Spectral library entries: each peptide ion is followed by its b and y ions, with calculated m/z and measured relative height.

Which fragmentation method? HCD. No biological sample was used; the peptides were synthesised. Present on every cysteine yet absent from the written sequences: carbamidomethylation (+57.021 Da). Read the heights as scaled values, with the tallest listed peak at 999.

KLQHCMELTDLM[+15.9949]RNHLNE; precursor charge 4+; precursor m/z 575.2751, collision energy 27
- 148.06 (I=213) [y1]
- 242.19 (I=22) [b2]
- 254.16 (I=47) [b4++]
- 262.10 (I=228) [y2]
- 334.17 (I=89) [b5++]
- 348.17 (I=38) [y8+++]
- 370.24 (I=24) [b3]
- 375.19 (I=41) [y3]
- 399.69 (I=64) [b6++]
- 464.21 (I=144) [b7++]
- 465.22 (I=18) [y7++]
- 507.30 (I=126) [b4]
- 512.25 (I=40) [y4]
- 520.75 (I=69) [b8++]
- 521.76 (I=132) [y8++]
- 571.28 (I=999) [b9++]
- 597.93 (I=72) [y14+++]
- 628.79 (I=139) [b10++]
- 629.80 (I=153) [y10++]
- 641.97 (I=178) [b15+++]
- 643.62 (I=53) [y15+++]
- 667.33 (I=28) [b5]
- 679.67 (I=40) [b16+++]
- 686.34 (I=156) [y11++]
- 717.68 (I=41) [b17+++]
- 724.00 (I=151) [y17+++]
- 750.86 (I=155) [y12++]
- 782.39 (I=23) [y6]
- 798.37 (I=31) [b6]
- 816.38 (I=91) [y13++]
- 896.39 (I=46) [y14++]
- 962.45 (I=45) [b15++]
- 964.92 (I=27) [y15++]

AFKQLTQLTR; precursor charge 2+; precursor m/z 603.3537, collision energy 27
- 175.12 (I=59) [y1]
- 219.11 (I=69) [b2]
- 276.17 (I=129) [y2]
- 347.21 (I=96) [b3]
- 389.25 (I=67) [y3]
- 430.25 (I=12) [y7++]
- 475.27 (I=197) [b4]
- 494.30 (I=999) [y8++]
- 516.30 (I=3) [b9++]
- 517.31 (I=117) [y4]
- 567.84 (I=200) [y9++]
- 588.35 (I=119) [b5]
- 618.36 (I=427) [y5]
- 689.40 (I=31) [b6]
- 731.44 (I=531) [y6]
- 817.46 (I=15) [b7]
- 859.50 (I=846) [y7]
- 930.54 (I=26) [b8]
- 987.59 (I=171) [y8]
- 1031.59 (I=17) [b9]

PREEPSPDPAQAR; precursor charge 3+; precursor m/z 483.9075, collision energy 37
- 175.12 (I=57) [y1]
- 192.11 (I=2) [b3++]
- 246.16 (I=23) [y2]
- 254.16 (I=60) [b2]
- 256.63 (I=41) [b4++]
- 271.66 (I=156) [y5++]
- 305.15 (I=148) [b5++]
- 329.17 (I=2) [y6++]
- 348.67 (I=21) [b6++]
- 374.21 (I=77) [y3]
- 377.70 (I=19) [y7++]
- 383.20 (I=33) [b3]
- 445.25 (I=152) [y4]
- 454.71 (I=2) [b8++]
- 512.25 (I=284) [b4]
- 542.30 (I=999) [y5]
- 609.30 (I=22) [b5]
- 657.33 (I=65) [y6]
- 696.33 (I=216) [b6]
- 754.38 (I=79) [y7]
- 841.42 (I=5) [y8]
- 908.41 (I=73) [b8]

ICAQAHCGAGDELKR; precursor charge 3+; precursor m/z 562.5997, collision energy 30
- 175.12 (I=76) [y1]
- 274.12 (I=196) [b2]
- 303.21 (I=10) [y2]
- 345.16 (I=15) [b3]
- 416.30 (I=18) [y3]
- 503.24 (I=37) [y9++]
- 544.25 (I=13) [b5]
- 545.34 (I=55) [y4]
- 571.77 (I=133) [y10++]
- 607.29 (I=145) [y11++]
- 671.32 (I=85) [y12++]
- 706.84 (I=982) [y13++]
- 717.39 (I=62) [y6]
- 786.85 (I=999) [y14++]
- 788.43 (I=17) [y7]
- 845.45 (I=127) [y8]
- 898.37 (I=13) [b8]
- 1005.48 (I=134) [y9]
- 1142.54 (I=38) [y10]
- 1213.57 (I=38) [y11]

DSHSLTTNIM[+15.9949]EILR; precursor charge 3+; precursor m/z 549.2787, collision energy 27
- 175.12 (I=127) [y1]
- 201.15 (I=5) [y3++]
- 203.07 (I=5) [b2]
- 288.20 (I=158) [y2]
- 321.15 (I=12) [b6++]
- 339.19 (I=164) [y5++]
- 340.13 (I=38) [b3]
- 371.67 (I=18) [b7++]
- 395.73 (I=333) [y6++]
- 401.29 (I=222) [y3]
- 427.16 (I=57) [b4]
- 428.69 (I=99) [b8++]
- 452.75 (I=47) [y7++]
- 485.24 (I=116) [b9++]
- 503.27 (I=24) [y8++]
- 530.33 (I=803) [y4]
- 540.24 (I=115) [b5]
- 558.75 (I=42) [b10++]
- 623.27 (I=110) [b11++]
- 641.29 (I=173) [b6]
- 677.37 (I=999) [y5]
- 722.38 (I=6) [y12++]
- 742.34 (I=74) [b7]
- 765.90 (I=22) [y13++]
- 790.45 (I=172) [y6]
- 856.38 (I=477) [b8]
- 904.49 (I=69) [y7]
- 969.46 (I=115) [b9]
- 1005.54 (I=9) [y8]
- 1116.50 (I=6) [b10]
- 1245.54 (I=14) [b11]

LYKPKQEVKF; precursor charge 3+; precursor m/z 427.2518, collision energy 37
- 166.09 (I=479) [y1]
- 277.15 (I=226) [b2]
- 294.18 (I=569) [y2]
- 389.73 (I=46) [y6++]
- 393.25 (I=142) [y3]
- 438.25 (I=265) [y7++]
- 493.79 (I=45) [b8++]
- 502.30 (I=149) [y8++]
- 502.30 (I=149) [b4]
- 522.29 (I=97) [y4]
- 650.35 (I=193) [y5]
- 778.45 (I=217) [y6]
- 875.50 (I=999) [y7]

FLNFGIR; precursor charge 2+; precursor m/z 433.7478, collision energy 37
- 175.12 (I=389) [y1]
- 261.16 (I=90) [b2]
- 288.20 (I=62) [y2]
- 345.22 (I=167) [y3]
- 375.20 (I=23) [b3]
- 492.29 (I=261) [y4]
- 606.34 (I=999) [y5]
- 719.42 (I=293) [y6]

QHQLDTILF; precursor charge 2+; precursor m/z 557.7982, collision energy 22
- 166.09 (I=881) [y1]
- 279.17 (I=515) [y2]
- 418.72 (I=253) [b7++]
- 475.26 (I=480) [b8++]
- 723.34 (I=179) [b6]
- 836.43 (I=999) [b7]
- 949.51 (I=511) [b8]

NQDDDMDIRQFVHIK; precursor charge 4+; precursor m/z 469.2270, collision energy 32
- 147.11 (I=278) [y1]
- 199.13 (I=45) [y3++]
- 215.14 (I=22) [y5+++]
- 243.11 (I=177) [b2]
- 260.20 (I=258) [y2]
- 347.55 (I=945) [y8+++]
- 385.89 (I=109) [y9+++]
- 386.23 (I=88) [y6++]
- 397.26 (I=325) [y3]
- 429.57 (I=70) [y10+++]
- 464.28 (I=178) [y7++]
- 496.32 (I=108) [y4]
- 520.82 (I=905) [y8++]
- 578.34 (I=999) [y9++]
- 588.19 (I=74) [b5]
- 643.39 (I=35) [y5]
- 643.86 (I=398) [y10++]
- 701.37 (I=372) [y11++]
- 758.88 (I=90) [y12++]